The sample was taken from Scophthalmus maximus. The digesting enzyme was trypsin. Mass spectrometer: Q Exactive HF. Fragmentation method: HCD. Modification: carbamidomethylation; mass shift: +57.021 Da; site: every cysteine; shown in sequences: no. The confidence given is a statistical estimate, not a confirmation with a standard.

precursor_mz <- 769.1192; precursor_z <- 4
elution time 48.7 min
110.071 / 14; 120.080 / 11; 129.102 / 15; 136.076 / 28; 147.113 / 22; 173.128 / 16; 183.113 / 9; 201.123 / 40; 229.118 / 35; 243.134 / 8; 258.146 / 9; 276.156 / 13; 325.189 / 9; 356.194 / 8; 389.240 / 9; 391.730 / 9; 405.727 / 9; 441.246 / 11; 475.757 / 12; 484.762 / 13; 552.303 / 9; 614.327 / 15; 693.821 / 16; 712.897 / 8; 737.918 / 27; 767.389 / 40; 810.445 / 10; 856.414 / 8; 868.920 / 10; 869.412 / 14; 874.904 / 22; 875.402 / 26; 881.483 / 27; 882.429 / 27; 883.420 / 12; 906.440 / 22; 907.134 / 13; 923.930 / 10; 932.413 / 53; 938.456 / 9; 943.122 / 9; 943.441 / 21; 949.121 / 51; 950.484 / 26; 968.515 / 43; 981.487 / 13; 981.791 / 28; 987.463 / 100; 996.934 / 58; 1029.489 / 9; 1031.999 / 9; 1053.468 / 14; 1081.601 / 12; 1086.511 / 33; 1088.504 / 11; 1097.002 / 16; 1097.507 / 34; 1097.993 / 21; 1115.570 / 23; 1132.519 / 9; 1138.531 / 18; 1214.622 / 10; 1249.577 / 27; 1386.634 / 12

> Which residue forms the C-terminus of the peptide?
Lysine, written K.

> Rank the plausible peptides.
IDQTRPVASLEDSQFHYGFN(+0.98)SQYLEK
Chance of being right: 98%

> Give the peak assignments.
110.071 Imm-H | 120.080 Imm-F | 129.102 y1-H2O | 136.076 Imm-Y | 147.113 y1 | 201.123 a2 | 229.118 b2 | 243.134 internal LE | 258.146 y2-H2O | 276.156 y2 | 356.194 b6^2 | 389.240 y3 | 405.727 b7^2 | 441.246 b8^2 | 475.757 b9-H2O^2 | 484.762 b9^2 | 552.303 y4 | 614.327 b5 | 693.821 y11^2 | 767.389 y6 | 810.445 b7 | 874.904 y14^2 | 875.402 y14^2 isotope | 881.483 b8 | 882.429 y7 | 906.440 y23^3 | 932.413 y15^2 | 949.121 y24^3 | 968.515 b9 | 987.463 y25^3 | 996.934 y16^2 | 1029.489 y8 | 1053.468 y17^2 | 1081.601 b10 | 1086.511 y9 | 1097.002 y18^2 | 1097.507 y18^2 isotope | 1132.519 y19^2 | 1249.577 y10 | 1386.634 y11

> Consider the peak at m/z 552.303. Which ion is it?
The peak at m/z 552.303 is assigned to y4, which represents the last 4 residues (YLEK), charge 1+.

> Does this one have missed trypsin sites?
No.

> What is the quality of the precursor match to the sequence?
Using the theoretical m/z of 769.1189, one obtains an error of +0.4 ppm.